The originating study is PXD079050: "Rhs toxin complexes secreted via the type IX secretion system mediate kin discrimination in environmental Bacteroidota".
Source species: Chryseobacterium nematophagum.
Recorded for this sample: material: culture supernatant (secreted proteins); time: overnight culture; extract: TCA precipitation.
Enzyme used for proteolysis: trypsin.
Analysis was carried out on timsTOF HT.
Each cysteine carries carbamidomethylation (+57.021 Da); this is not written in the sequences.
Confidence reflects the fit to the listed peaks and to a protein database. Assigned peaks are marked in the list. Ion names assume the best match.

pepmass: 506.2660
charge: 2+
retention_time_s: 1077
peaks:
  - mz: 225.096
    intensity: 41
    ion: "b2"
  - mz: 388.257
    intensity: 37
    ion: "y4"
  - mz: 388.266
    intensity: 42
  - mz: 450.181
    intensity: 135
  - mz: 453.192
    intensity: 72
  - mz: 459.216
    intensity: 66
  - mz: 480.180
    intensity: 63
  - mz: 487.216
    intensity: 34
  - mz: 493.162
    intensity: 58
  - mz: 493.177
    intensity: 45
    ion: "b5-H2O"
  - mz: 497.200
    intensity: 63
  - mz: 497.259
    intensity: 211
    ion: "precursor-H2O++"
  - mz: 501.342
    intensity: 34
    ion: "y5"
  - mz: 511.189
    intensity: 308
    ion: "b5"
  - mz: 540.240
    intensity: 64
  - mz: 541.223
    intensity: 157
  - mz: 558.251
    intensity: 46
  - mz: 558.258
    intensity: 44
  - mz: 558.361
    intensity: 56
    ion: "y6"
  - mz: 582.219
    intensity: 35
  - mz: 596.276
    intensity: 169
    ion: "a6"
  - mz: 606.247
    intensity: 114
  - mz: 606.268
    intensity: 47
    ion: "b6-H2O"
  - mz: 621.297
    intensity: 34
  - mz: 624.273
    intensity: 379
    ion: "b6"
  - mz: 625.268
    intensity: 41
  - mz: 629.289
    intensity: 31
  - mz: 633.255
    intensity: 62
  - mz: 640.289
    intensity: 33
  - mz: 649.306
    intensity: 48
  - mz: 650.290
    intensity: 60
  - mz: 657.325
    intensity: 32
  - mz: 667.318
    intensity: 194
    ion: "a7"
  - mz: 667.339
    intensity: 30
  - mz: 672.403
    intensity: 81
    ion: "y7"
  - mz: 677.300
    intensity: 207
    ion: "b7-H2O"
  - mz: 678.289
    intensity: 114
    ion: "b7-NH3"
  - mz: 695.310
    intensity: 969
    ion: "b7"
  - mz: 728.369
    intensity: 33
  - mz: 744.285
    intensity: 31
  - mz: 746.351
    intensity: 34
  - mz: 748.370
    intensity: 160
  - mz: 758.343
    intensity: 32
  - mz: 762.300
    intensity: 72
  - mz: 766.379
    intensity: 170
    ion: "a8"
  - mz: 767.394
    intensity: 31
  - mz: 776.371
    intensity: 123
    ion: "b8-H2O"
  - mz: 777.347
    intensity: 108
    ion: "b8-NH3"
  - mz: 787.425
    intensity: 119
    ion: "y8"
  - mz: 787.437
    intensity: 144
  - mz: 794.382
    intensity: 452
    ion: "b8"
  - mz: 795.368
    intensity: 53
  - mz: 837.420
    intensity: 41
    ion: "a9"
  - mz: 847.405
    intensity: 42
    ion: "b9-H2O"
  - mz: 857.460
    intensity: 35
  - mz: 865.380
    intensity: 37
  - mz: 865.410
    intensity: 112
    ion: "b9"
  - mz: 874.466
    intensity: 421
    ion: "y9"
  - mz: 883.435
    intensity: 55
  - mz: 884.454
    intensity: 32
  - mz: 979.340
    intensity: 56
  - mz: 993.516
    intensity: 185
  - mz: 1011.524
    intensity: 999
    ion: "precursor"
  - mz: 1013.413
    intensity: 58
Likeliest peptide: HSDNGLAVAK - almost certain, 99%
Molecular formula: C42H70N14O15
Cleavages seen: 9 of 9
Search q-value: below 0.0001
Source protein: Cystathionine gamma-synthase (D1632_07200, A0A3M7LBQ6)
Species: Chryseobacterium nematophagum
Measured neutral mass: 1010.517 Da
Stretches of unproven order: none